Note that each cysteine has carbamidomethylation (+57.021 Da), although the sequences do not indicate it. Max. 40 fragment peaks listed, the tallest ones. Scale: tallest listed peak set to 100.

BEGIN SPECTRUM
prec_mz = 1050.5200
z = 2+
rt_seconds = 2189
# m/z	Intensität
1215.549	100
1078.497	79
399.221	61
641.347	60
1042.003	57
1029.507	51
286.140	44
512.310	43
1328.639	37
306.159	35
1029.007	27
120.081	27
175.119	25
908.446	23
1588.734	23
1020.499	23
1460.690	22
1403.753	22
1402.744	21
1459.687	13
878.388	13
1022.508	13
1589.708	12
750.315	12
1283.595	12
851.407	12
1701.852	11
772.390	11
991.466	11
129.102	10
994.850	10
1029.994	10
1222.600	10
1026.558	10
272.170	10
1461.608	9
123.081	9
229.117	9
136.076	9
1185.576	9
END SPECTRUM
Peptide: (carb)-EILLEMIHSIQNSQDMR
Posterior probability: 99%
Could also be: nothing close
Mods: carbamylation on the N-terminus; Mass error: +5.5 ppm; Bond coverage: 12 of 16; Neutral mass: 2099.025 Da
Peak assignments: y10 = 1215.55 | y9 = 1078.50 | b3 = 399.22 | b5 = 641.35 | prec-NH3^2 = 1042.00 | b2 = 286.14 | b4 = 512.31 | y11 = 1328.64 | y2 = 306.16 | y1 = 175.12 | y13 = 1588.73 | y12 isotope = 1460.69 | y12 = 1459.69 | y7 = 878.39 | y6 = 750.32 | y14^2 = 851.41 | b6 = 772.39 | y8 = 991.47

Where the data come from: Source organism: Homo sapiens. Sample details: run type: fraction series; strain: HEK293; material: cells; fraction: 05. Protein cleavage by trypsin. The peptide ions were fragmented by HCD.